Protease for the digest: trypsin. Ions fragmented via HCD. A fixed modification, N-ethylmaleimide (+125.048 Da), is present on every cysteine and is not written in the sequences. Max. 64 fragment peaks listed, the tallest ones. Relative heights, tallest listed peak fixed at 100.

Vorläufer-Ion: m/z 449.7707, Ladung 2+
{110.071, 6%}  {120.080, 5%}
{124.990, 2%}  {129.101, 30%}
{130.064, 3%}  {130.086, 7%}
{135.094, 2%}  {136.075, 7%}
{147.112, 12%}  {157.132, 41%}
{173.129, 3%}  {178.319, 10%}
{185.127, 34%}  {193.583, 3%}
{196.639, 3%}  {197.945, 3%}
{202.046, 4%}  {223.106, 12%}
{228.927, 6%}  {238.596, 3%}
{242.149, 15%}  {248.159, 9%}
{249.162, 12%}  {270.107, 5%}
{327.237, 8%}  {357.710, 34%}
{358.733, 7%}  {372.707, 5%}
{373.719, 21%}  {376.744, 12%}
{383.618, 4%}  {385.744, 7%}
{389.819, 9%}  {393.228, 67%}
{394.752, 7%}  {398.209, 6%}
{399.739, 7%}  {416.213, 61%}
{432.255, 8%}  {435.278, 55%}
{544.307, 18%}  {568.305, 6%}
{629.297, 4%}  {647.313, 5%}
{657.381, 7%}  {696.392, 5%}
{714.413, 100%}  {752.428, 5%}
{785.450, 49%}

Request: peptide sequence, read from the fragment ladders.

With m/z 449.7707 and charge 2+, the precursor has a neutral mass of 897.527 Da.

The y ions, taken from the C-terminus, build up from water plus a proton (19.018):
y1 147.112: +128.094 = K
y 416.213: +269.101 = an unresolved gap
y 544.307: +128.094 = K
y 714.413: +170.106 = a gap that could be A + V, or G + L/I
y 785.450: +71.037 = A
Remaining mass between the last y ion and MH+: 113.08 = L/I

b series read N-terminus first; origin at a proton (1.007):
b2 185.127: +184.120 = a gap that could be A + L/I
b3 242.149: +57.022 = G
b 752.428: +510.279 = an unresolved gap
The last b ion falls 128.10 short of MH+ minus water, which corresponds to K

Across the two ladders, b 242.149 to the complement of y 544.307: 113.09 = L/I

Reading, N- to C-terminus: LAGLK[269.101 Da]K (unresolved stretches are given as masses). Each L may be isoleucine.

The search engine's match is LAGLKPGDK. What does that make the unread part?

PGD weighs 269.101, for the gap of 269.101.
Calculated mass 897.528 Da; observed 897.527 Da.

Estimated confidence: very strong
Ions assigned: 147.11: y1; 416.21: y4; 544.31: y5; 714.41: y7; 357.71: y7^2+; 785.45: y8; 393.23: y8^2+; 185.13: b2; 242.15: b3; 752.43: b8; 129.10: y1-18; 130.09: y1-17; 157.13: a2; 270.11: PGD internal